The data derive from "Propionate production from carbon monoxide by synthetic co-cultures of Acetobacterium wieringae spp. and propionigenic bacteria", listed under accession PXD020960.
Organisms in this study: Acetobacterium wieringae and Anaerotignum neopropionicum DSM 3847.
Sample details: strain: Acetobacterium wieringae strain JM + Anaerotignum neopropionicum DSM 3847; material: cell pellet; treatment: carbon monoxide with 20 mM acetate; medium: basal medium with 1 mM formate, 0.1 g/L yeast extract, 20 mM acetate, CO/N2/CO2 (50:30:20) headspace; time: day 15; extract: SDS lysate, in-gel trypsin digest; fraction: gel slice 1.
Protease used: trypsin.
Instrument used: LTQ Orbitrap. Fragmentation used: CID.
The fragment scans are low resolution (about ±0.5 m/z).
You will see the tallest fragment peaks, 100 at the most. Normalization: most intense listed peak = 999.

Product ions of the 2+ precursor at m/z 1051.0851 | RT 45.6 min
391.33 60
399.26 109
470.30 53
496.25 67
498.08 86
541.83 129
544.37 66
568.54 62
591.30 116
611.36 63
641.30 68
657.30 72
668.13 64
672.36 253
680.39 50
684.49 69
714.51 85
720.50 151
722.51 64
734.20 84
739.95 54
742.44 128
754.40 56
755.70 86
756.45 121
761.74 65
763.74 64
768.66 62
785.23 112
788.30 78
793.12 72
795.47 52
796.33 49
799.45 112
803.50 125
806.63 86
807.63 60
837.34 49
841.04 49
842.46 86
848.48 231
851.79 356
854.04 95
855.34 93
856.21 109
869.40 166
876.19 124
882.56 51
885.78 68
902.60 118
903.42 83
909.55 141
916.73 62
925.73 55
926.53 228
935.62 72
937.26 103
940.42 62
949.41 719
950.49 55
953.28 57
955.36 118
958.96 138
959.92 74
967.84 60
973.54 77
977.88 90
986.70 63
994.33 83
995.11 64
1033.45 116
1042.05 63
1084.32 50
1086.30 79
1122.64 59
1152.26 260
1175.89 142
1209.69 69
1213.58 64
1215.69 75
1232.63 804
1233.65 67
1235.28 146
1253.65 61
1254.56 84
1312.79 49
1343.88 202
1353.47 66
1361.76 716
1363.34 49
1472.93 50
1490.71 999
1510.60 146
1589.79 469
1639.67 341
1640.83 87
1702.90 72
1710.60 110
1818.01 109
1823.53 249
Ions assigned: 391.33 [y3], 399.26 [b4], 591.30 [y5], 611.36 [b6], 720.50 [y6], 722.51 [b7-H2O], 795.47 [y14^2], 848.48 [y7], 851.79 [y15^2], 869.40 [b8], 909.55 [y16^2], 926.53 [b9], 949.41 [y8], 950.49 [y8+i], 958.96 [y17^2], 994.33 [y18^2], 1042.05 [parent-H2O^2], 1215.69 [y11-NH3], 1232.63 [y11], 1233.65 [y11+i], 1253.65 [b12], 1361.76 [y12], 1490.71 [y13], 1510.60 [b14], 1589.79 [y14], 1639.67 [b15], 1640.83 [b15+i], 1702.90 [y15], 1818.01 [y16]
Proposed peptides:
1. IAVDLVEEGLITKEEALMK, probability 90%
Mods: none
Formula: C93H161N21O31S
Monoisotopic mass: 2100.1388 Da
Precursor mass error: +8.0 ppm
Cleavages seen: 15 of 18
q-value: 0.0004
Protein: Pyruvate, phosphate dikinase (ppdK, A0A136WJ78)
Species: Anaerotignum neopropionicum
Measured neutral mass: 2100.156 Da